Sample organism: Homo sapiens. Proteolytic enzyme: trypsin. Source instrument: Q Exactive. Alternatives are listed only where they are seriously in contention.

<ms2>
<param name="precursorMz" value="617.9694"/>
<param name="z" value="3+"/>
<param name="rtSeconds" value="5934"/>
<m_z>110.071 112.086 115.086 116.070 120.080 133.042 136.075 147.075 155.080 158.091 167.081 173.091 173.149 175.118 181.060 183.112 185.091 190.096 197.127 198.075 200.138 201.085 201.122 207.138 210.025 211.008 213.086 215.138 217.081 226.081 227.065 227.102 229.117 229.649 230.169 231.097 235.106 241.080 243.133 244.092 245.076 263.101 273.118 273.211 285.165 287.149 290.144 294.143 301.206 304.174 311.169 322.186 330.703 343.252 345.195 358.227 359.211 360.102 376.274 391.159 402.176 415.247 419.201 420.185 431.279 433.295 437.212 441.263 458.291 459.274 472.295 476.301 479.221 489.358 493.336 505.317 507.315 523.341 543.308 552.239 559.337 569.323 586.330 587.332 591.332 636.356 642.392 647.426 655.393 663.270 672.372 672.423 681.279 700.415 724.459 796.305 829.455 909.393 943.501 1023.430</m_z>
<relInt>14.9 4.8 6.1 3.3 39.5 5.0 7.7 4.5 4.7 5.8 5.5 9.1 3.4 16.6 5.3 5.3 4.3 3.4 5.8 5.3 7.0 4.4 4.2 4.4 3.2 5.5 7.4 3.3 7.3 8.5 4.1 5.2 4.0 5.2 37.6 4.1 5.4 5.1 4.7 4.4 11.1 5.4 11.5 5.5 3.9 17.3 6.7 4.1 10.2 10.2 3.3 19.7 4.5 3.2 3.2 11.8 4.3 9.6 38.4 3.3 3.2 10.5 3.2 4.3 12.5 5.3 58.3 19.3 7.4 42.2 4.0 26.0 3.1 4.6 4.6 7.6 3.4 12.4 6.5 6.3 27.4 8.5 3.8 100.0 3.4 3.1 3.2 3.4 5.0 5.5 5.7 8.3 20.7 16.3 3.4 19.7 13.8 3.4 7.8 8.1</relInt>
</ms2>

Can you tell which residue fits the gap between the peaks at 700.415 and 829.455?
Measured gap 129.040 versus residue mass 129.043: a match to glutamate (E).

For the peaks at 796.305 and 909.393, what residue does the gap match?
Peak-to-peak difference 113.088; matches leucine or isoleucine (L/I), residue mass 113.084.

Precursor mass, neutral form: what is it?
The m/z less the proton mass (1.00728), all multiplied by 3, is 1850.886 Da.

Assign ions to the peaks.
* 112.086 = imm R-NH3
* 120.080 = imm F
* 201.122 = internal ID-CO
* 215.138 = internal IE-CO
* 217.081 = internal DE-CO
* 226.081 = internal EN-H2O
* 227.065 = internal DE-H2O
* 229.117 = internal ID
* 230.169 = cleaved tag
* 235.106 = internal DF-CO
* 243.133 = internal IE
* 244.092 = internal EN
* 245.076 = internal DE
* 263.101 = internal DF
* 273.118 = y2-NH3
* 273.211 = a1
* 290.144 = y2
* 301.206 = b1
* 304.174 = internal FR
* 358.227 = b2
* 360.102 = internal DED
* 419.201 = y3-H2O
* 420.185 = y3-NH3
* 431.279 = a3
* 437.212 = y3
* 441.263 = b3-H2O
* 459.274 = b3
* 552.239 = y4
* 559.337 = a4
* 569.323 = b4-H2O
* 587.332 = b4
* 663.270 = y5-H2O
* 672.423 = a5
* 681.279 = y5
* 700.415 = b5
* 796.305 = y6
* 829.455 = b6
* 909.393 = y7
* 943.501 = b7
* 1023.430 = y8

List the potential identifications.
1) [+229.1629]-AGTQIENIDEDFRD, almost certain, 99%